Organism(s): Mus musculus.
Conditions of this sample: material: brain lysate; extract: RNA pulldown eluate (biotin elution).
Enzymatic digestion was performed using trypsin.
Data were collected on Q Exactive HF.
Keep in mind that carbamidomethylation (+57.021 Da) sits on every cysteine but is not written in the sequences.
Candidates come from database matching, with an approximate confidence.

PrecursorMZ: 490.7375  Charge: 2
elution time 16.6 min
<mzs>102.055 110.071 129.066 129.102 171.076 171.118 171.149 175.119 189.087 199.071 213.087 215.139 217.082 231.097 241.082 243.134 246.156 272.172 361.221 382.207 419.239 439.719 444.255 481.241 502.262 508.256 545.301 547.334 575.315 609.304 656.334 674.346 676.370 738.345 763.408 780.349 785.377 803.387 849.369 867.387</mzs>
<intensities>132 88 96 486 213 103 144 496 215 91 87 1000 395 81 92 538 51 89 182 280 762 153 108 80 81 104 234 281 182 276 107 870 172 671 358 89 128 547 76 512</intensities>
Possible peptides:
- IEETM[Oxidation]SVR: 99%
Molecular formula: C39H69N11O16S | Error: -4.1 ppm | Share of listed intensity explained: 54% | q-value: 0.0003 | Protein's organism: Mus musculus | Order not fixed by the main ion series: S6-V7
Peak labels:
102.055	immonium E
175.119	y1
215.139	a2
243.134	b2
361.221	y3
444.255	y4-CH4SO
508.256	y4
545.301	y5-CH4SO
609.304	y5
674.346	y6-CH4SO
738.345	y6
803.387	y7-CH4SO
849.369	y7-H2O
867.387	y7